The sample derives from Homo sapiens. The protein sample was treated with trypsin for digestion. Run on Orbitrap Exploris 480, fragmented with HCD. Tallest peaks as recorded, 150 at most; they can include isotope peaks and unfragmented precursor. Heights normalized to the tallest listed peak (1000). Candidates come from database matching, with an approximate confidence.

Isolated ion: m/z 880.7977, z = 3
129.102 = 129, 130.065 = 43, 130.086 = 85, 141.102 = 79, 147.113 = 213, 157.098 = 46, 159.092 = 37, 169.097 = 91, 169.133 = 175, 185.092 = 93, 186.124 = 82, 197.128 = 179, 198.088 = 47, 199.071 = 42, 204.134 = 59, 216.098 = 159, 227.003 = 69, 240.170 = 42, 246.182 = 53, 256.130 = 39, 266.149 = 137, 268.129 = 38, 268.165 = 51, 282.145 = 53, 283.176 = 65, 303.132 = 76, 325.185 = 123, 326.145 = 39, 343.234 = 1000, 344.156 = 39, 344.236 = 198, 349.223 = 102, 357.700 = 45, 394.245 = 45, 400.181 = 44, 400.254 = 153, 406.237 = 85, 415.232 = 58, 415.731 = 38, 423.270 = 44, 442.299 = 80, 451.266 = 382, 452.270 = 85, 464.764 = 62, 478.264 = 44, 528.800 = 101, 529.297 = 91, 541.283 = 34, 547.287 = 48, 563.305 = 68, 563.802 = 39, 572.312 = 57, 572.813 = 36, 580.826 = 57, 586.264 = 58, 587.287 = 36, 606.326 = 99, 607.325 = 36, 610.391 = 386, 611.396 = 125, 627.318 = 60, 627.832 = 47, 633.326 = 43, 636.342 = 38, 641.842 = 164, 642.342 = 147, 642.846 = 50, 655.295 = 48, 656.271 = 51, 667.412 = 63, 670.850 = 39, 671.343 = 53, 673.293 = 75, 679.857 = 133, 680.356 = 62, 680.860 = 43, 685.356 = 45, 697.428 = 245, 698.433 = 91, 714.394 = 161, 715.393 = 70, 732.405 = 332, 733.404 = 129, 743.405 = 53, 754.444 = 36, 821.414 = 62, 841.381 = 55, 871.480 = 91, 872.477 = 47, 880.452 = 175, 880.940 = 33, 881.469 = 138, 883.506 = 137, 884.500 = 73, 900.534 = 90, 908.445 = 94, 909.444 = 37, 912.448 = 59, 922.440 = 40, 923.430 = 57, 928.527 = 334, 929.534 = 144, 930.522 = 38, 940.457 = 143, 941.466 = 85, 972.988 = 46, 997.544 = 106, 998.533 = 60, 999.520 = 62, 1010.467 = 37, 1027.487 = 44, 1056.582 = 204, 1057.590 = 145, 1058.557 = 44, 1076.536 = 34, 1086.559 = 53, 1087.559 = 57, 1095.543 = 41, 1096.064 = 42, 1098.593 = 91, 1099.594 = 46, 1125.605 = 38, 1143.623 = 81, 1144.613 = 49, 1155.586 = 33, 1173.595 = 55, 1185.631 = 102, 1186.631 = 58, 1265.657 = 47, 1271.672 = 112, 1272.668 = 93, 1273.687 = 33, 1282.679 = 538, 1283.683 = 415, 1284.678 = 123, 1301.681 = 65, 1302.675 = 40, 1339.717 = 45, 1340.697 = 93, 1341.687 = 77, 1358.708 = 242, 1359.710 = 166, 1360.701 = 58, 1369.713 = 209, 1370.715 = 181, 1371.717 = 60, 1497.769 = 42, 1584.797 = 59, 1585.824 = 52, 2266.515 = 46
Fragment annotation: 147.113 is y1, 246.182 is y2, 343.234 is y3, 442.299 is y4, 610.391 is y6, 697.428 is y7, 883.506 is y8, 997.544 is y9, 1098.593 is y10, 1185.631 is y11, 1282.679 is y12, 641.842 is y12^2, 1369.713 is y13, 685.356 is y13^2, 1497.769 is y14, 1584.797 is y15, 186.124 is b1, 283.176 is b2, 451.266 is b4, 732.405 is b7, 415.232 is b8^2, 928.527 is b9, 464.764 is b9^2, 1056.582 is b10, 528.800 is b10^2, 1143.623 is b11, 572.312 is b11^2, 1271.672 is b12, 636.342 is b12^2, 1358.708 is b13, 679.857 is b13^2, 129.102 is y1-H2O, 130.086 is y1-NH3, 541.283 is y10-NH3^2, 1265.657 is y12-NH3, 633.326 is y12-NH3^2, 1086.559 is y21-H2O^2, 266.149 is b2-NH3, 714.394 is b7-H2O, 357.700 is b7-H2O^2, 1125.605 is b11-H2O, 563.305 is b11-H2O^2, 627.832 is b12-NH3^2, 1340.697 is b13-H2O, 670.850 is b13-H2O^2, 671.343 is b13-NH3^2, 423.270 is a4, 900.534 is a9, 141.102 is internal PA-CO, 157.098 is internal PS-CO, 169.097 is internal PA, 169.133 is internal PV-CO, 185.092 is internal PS, 197.128 is internal PV, 198.088 is internal QS-H2O, 216.098 is internal QS, 256.130 is internal SPA, 268.165 is internal PAV, 282.145 is internal PPS, 303.132 is internal SQS, 325.185 is internal PVQ, 326.145 is internal QSQ-H2O, 344.156 is internal QSQ, 400.181 is internal SQSP, 478.264 is internal PPSPV, 547.287 is internal PPAPPS, 586.264 is internal PSTNW, 606.326 is internal PPSPVQ, 673.293 is internal PSTNWS, 159.092 is immonium W, 344.236 is y3 isotope, 415.731 is b8^2 isotope, 452.270 is b4 isotope, 563.802 is b11-H2O^2 isotope, 572.813 is b11^2 isotope, 607.325 is internal PPSPVQ isotope, 611.396 is y6 isotope, 642.342 is y12^2 isotope, 642.846 is y12^2 2nd isotope, 680.356 is b13^2 isotope, 680.860 is b13^2 2nd isotope, 698.433 is y7 isotope, 715.393 is b7-H2O isotope, 733.404 is b7 isotope, 929.534 is b9 isotope, 1057.590 is b10 isotope, 1099.594 is y10 isotope, 1186.631 is y11 isotope, 1272.668 is b12 isotope, 1283.683 is y12 isotope, 1284.678 is y12 2nd isotope, 1359.710 is b13 isotope, 1370.715 is y13 isotope, 1371.717 is y13 2nd isotope
Potential peptides: {"(+57.02)-KPPAPPSPVQSQSPSTNWSPAVPVK": 0.55, "K(+57.02)PPAPPSPVQSQSPSTNWSPAVPVK": 0.35}
Taxon: Homo sapiens | Precursor neutral mass: 2639.371 Da